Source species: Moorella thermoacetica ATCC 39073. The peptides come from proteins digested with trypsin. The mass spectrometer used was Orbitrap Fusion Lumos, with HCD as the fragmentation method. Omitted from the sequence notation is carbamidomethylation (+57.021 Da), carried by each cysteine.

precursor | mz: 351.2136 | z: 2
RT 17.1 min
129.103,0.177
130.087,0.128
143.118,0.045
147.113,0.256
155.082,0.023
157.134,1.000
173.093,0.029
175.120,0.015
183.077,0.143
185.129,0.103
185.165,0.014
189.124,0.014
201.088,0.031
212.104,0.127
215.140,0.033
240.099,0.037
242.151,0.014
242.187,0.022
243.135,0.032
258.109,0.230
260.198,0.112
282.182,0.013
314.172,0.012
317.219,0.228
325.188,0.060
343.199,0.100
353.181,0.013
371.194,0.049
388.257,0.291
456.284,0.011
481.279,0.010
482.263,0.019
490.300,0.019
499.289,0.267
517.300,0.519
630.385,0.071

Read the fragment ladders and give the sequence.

For precursor m/z 351.2136 and charge 2+: neutral mass 700.413 Da.

Series: y; read from: C-terminus; start: water plus a proton (19.018):
y1 147.113: +128.095 = K
y2 260.198: +113.085 = L/I
y3 317.219: +57.021 = G
y4 388.257: +71.038 = A
y5 517.300: +129.043 = E
y6 630.385: +113.085 = L/I
Delta (MH+ - last y): 71.03 = A

b series, read from the N-terminus, starting from a proton (1.007):
b2 185.129: +184.122 = a gap, perhaps A + L/I
b3 314.172: +129.043 = E

Peptide match AIEAGLK; calc. mass 700.412 Da. These steps cannot tell L from I.

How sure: 99%
Interpreted peaks: 129.103 y1-H2O; 130.087 y1-NH3; 147.113 y1; 157.134 a2; 173.093 int EA-CO; 183.077 int EA-H2O; 185.129 b2; 201.088 int EA; 215.140 int IE-CO; 240.099 int EAG-H2O; 242.151 int AGL; 242.187 y2-H2O; 243.135 int IE; 258.109 int EAG; 260.198 y2; 314.172 b3; 317.219 y3; 371.194 int IEAG; 388.257 y4; 499.289 y5-H2O; 517.300 y5; 630.385 y6